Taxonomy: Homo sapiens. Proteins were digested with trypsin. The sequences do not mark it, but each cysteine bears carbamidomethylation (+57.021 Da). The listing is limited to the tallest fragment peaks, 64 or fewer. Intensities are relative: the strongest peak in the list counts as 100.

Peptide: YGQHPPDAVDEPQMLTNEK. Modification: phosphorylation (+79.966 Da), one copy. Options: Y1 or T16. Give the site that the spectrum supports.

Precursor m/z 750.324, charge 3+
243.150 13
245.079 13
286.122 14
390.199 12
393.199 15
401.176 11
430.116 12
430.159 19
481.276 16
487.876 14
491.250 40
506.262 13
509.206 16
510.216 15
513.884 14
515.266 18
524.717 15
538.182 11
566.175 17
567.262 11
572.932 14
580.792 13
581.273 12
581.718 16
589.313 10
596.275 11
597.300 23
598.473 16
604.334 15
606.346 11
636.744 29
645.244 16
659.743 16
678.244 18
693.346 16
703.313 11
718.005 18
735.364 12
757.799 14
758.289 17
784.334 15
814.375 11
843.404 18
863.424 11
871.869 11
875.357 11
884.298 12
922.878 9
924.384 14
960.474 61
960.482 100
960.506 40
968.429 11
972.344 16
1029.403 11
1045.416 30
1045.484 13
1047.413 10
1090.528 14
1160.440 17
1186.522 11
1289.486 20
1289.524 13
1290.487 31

Assigned site Y1: Y[+79.9663]GQHPPDAVDEPQMLTNEK. The ion evidence from y4 at 491.250, y8 at 960.482 and b9 at 1045.416 matches a modified Y1 and not a modification on T16.

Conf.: very high
Fragment assignments: 390.199 y3, 491.250 y4, 538.182 a4, 566.175 b4, 604.334 y5, 645.244 b11^2+, 735.364 y6, 757.799 b13^2+, 863.424 y7, 960.482 y8, 1045.416 b9, 1160.440 b10, 1186.522 y10-H2O, 1289.486 b11, 1290.487 b11 iso1